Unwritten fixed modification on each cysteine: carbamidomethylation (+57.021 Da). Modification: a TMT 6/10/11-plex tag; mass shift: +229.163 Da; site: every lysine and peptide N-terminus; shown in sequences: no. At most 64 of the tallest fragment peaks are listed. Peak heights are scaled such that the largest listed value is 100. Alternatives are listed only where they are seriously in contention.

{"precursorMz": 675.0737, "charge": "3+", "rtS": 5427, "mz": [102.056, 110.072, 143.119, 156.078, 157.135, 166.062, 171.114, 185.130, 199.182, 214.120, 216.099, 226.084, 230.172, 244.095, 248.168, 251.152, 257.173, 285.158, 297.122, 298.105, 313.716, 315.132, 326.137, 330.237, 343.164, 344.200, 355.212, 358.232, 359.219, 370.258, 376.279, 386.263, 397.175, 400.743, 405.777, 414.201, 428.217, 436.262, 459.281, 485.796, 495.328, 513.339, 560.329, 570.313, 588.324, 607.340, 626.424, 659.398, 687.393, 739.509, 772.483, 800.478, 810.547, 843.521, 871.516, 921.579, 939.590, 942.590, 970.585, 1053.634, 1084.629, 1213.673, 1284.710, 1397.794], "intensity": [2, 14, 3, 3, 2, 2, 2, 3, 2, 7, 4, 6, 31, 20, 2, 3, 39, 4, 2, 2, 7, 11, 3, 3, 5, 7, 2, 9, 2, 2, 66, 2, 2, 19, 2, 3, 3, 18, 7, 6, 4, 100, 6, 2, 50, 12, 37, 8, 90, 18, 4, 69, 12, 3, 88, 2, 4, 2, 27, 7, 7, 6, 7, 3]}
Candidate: QTEVLAVNEALIHK (firm, 99%)
PTMs: only the fixed ones; Elemental formula: C85[13C]8H157N21[15N]2O26; Share of listed intensity explained: 91%; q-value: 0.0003; Species: Desulfitobacterium hafniense; Residues the ladder does not order: none
Fragment annotation: 102.056: immonium E, 110.072: immonium H, 143.119: internal-AV-28, 157.135: internal-LA-28, 171.114: internal-AV, 185.130: internal-LA, 214.120: internal-VN, 216.099: internal-NE-28, 226.084: internal-NE-18, 230.172: whole tag, 244.095: internal-NE, 251.152: internal-IH, 257.173: y2^2, 285.158: internal-AVN, 297.122: internal-NEA-18, 313.716: y3^2, 315.132: internal-NEA, 330.237: a1, 343.164: internal-VNE, 358.232: b1, 370.258: y4^2, 376.279: y1, 405.777: y5^2, 414.201: internal-AVNE, 428.217: internal-NEAL, 459.281: b2, 495.328: y2-18, 513.339: y2, 560.329: a3, 570.313: b3-18, 588.324: b3, 626.424: y3, 659.398: a4, 687.393: b4, 739.509: y4, 772.483: a5, 800.478: b5, 810.547: y5, 843.521: a6, 871.516: b6, 921.579: y6-18, 939.590: y6, 942.590: a7, 970.585: b7, 1053.634: y7, 1084.629: b8, 1213.673: b9, 1284.710: b10, 1397.794: b11

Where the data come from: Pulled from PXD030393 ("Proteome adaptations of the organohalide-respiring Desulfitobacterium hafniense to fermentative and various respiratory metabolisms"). The sample was taken from Desulfitobacterium hafniense DCB-2. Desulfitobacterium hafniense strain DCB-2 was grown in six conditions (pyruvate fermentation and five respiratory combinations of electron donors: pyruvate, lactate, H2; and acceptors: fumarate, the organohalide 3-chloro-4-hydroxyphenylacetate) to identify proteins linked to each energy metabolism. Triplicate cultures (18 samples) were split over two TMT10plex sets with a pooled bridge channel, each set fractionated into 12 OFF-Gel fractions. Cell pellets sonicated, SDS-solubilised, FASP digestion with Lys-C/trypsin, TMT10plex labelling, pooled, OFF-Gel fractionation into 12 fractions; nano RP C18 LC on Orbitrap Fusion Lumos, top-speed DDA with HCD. Recorded for this sample: strain: DCB-2; material: cells; extract: OFF-Gel peptide fraction; fraction: 05. Protease: trypsin. Acquired on Orbitrap Fusion Lumos with HCD.